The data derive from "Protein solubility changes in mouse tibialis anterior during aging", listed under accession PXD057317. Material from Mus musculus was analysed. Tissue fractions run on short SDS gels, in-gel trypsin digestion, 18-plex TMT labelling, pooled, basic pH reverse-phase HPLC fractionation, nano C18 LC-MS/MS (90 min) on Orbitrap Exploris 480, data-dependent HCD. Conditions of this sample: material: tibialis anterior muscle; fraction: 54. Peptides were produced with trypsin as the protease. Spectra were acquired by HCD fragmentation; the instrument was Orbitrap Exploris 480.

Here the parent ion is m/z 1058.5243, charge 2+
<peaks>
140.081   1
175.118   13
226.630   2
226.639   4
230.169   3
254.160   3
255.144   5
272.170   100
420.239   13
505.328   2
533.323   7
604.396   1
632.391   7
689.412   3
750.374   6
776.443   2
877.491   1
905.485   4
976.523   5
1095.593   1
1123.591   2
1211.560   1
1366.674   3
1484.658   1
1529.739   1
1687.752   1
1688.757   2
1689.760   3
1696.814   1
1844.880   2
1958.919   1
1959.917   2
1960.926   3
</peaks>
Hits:
  (+304.21)-DIVGSEAFQDYVTDPR [99%]
Mods: a TMTpro tag on the N-terminus
Chemical formula: C87[13C]7H143N21[15N]2O32
Precursor mass error: -4.9 ppm
Backbone bonds with an ion: 12 of 15
Measured neutral mass: 2115.034 Da
Labelled peaks:
175.118: y1
254.160: y2-H2O
255.144: y2-NH3
272.170: y2
420.239: b1
505.328: a2
533.323: b2
604.396: a3
632.391: b3
689.412: b4
750.374: y6
776.443: b5
877.491: a6
905.485: b6
976.523: b7
1095.593: a8
1123.591: b8
1211.560: y10
1366.674: b10
1484.658: y13
1529.739: b11
1696.814: y15
1844.880: b14